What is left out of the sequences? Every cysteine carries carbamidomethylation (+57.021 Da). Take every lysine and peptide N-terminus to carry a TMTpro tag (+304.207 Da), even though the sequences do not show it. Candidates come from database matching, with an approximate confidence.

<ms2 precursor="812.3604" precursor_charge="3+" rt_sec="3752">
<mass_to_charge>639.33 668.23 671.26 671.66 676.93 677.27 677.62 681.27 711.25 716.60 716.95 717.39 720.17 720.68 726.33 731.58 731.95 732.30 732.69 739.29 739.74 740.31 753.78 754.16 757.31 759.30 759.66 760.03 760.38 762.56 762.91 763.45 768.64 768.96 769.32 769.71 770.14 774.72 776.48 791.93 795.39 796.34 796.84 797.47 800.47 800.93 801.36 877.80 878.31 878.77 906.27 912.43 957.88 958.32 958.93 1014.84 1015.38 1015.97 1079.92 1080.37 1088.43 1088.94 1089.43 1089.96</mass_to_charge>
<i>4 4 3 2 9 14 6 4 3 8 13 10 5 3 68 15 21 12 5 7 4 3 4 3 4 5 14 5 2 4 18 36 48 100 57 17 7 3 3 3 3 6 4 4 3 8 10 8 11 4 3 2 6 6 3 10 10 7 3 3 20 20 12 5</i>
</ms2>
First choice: TYVHTCCNHNYCNFQL
Posterior probability: 0.90
Modified residues: only the fixed ones
Theoretical neutral mass: 2434.0577 Da
Intensity explained: 29%
Backbone bonds with an ion: 4 of 15
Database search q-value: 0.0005
Observed mass: 2434.059 Da
Peaks accounted for:
681.27 y5
877.80 b11++
1014.84 b13++
1088.43 b14++
726.33 b14+++
768.96 b15+++

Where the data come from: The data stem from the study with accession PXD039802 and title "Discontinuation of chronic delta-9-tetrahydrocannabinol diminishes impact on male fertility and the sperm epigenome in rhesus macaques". In terms of species, the sample is from Macaca mulatta. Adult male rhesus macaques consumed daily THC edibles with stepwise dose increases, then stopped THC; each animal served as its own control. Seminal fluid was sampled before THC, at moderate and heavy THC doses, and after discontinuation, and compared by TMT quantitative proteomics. Recorded for this sample: run type: fraction series; material: seminal fluid; mixed conditions: pre-THC, moderate THC, heavy THC and post-discontinuation samples plus pooled reference. For digestion, trypsin was used. The spectra were recorded on Orbitrap Fusion. Fragments were measured at unit resolution, so match them within 0.5 m/z.